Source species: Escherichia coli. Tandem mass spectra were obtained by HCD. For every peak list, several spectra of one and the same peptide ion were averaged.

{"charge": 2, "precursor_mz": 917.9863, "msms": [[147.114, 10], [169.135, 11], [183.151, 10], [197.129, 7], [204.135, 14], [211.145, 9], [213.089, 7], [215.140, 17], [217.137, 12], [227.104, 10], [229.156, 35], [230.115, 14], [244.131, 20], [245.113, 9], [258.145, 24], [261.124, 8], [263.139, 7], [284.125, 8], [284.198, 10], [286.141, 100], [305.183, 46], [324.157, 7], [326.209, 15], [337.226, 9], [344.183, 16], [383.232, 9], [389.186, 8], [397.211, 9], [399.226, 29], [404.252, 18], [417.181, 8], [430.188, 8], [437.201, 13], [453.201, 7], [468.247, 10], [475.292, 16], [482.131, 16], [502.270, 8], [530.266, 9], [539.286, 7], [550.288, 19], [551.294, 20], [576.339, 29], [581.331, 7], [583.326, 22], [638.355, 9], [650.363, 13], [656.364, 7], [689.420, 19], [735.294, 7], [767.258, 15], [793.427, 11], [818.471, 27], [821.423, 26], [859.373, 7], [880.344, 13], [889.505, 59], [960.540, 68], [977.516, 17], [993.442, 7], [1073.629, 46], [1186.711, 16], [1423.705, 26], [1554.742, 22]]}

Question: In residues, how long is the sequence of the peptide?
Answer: Number of residues: 18.

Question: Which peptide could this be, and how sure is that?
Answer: DGIIM(ox)CLLAAEITAVTGK (prob. 99%)

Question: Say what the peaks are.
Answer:
  147.114 y1
  204.135 y2
  305.183 y3
  404.252 y4
  475.292 y5
  576.339 y6
  689.420 y7
  818.471 y8
  889.505 y9
  960.540 y10
  1073.629 y11
  1186.711 y12
  286.141 b3
  399.226 b4
  258.145 a3
  197.129 internal-IT-H2O
  215.140 internal-IT
  261.124 internal-IM(ox)
  284.198 internal-GII
  344.183 internal-EIT

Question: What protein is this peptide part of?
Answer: Phosphoglucomutase (pgm, P36938), residues 410 to 427.

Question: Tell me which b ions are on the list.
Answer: b3 and b4.

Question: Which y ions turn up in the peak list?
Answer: y1, y2, y3, y4, y5, y6, y7, y8, y9, y10, y11 and y12.

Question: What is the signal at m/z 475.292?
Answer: m/z 475.292 is identified as y5, representing the last 5 residues (AVTGK), charge 1+.